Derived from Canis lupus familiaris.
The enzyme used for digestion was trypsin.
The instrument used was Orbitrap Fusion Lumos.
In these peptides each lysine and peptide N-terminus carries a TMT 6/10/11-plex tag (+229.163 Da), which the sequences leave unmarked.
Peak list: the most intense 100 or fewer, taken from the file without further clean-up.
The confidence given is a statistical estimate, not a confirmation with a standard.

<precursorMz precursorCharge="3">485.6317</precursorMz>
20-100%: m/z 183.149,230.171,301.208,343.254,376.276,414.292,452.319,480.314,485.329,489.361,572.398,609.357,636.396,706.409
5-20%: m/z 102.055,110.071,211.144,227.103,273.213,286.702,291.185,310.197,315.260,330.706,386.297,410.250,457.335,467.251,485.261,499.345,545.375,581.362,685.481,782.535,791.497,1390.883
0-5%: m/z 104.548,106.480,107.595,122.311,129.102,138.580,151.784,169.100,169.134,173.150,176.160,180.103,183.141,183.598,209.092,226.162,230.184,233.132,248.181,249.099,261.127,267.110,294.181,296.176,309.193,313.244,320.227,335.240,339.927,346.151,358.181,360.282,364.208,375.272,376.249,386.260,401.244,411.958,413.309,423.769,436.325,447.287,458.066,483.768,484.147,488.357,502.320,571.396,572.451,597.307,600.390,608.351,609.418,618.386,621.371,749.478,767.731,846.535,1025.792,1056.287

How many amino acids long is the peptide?
Number of residues: 8.

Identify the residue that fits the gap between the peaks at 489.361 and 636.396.
That is a gap of 147.035, so it matches methionine (M) with oxidation (residue mass 147.035).

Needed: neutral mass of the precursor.
Using (m/z − 1.00728) × 3, the mass is 1453.873 Da.

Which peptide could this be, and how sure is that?
IHEPIM[Oxidation]LK 0.99

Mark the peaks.
102.055 imm(E)
110.071 imm(H)
183.149 internal PI-CO
209.092 internal EP-H2O
211.144 internal PI
227.103 internal EP
230.171 intact tag
233.132 internal IM[Oxidation]-CO
249.099 internal HE-H2O
261.127 internal IM[Oxidation]
267.110 internal HE
296.176 b3-H2O++
315.260 a1
343.254 b1
358.181 internal PIM[Oxidation]
376.276 y1
401.244 b5-H2O++
410.250 b5++
423.769 y5++
452.319 a2
480.314 b2
483.768 b6++
489.361 y2
572.398 y3-CH4SO
581.362 a3
609.357 b3
618.386 y3-H2O
636.396 y3
685.481 y4-CH4SO
706.409 b4
749.478 y4
782.535 y5-CH4SO
846.535 y5

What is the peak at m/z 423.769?
Identity of m/z 423.769: y5++ - the last 5 residues (PIMLK), charge 2+.

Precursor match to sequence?
Theory gives m/z 485.6317; the error is then 0.0 ppm.

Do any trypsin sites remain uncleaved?
No, none.